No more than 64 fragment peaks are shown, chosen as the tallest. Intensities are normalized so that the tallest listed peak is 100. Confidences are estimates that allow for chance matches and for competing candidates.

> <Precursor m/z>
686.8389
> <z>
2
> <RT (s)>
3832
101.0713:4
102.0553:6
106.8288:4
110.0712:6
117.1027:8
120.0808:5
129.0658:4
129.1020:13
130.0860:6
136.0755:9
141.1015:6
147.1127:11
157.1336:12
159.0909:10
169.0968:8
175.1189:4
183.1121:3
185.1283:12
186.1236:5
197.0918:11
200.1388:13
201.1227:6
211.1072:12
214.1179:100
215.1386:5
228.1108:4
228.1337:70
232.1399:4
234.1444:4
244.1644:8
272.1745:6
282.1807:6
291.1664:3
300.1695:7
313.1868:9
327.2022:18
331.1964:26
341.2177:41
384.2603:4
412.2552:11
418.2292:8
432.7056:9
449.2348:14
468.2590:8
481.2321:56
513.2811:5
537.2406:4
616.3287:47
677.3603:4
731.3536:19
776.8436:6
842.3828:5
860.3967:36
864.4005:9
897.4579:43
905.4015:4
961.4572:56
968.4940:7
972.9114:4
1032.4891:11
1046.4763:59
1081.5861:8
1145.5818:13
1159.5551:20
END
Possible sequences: {"VNIWEDPTSPSK": "secure, 99%"}
PTMs: none | Molecular formula: C61H93N15O21 | Calculated monoisotopic mass: 1371.6670 Da | Mass error: -2.8 ppm | Matched intensity: 45% | Residues the ladder does not order: V1-N2, P7-T8
Fragment matches:
ion	m/z
Imm-E	102.06
y1-H2O	129.10
y1-NH3	130.09
y1	147.11
Imm-W	159.09
a2	186.12
b2-NH3	197.09
b2	214.12
y2	234.14
IW-CO internal	272.17
IW internal	300.17
y3-H2O	313.19
b3	327.20
y3	331.20
y4	418.23
b4	513.28
y6	616.33
y7	731.35
y8-H2O	842.38
y8	860.40
y9	1046.48
y10	1159.56
Another precursor seems to contribute: VQLAPPMVSQM[+15.9949]R/2 at m/z 686.85, with y1 175.12, b2 228.13, b3 341.22, b4 412.26, y4 537.24, y7 864.40, y8 961.46, y9 1032.49, y10 1145.58

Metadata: The sample was prepared from Marchantia polymorpha. Recorded for this sample: run type: fraction series; material: thallus with rhizoids; pooled conditions: Tak-1, Tak-2, Mpfer-1, Mpmri-1; extract: strong cation exchange fractionation; fraction: SCX fraction 6. Proteins were digested with trypsin. Instrument used: Q Exactive Plus. Fragmentation used: HCD.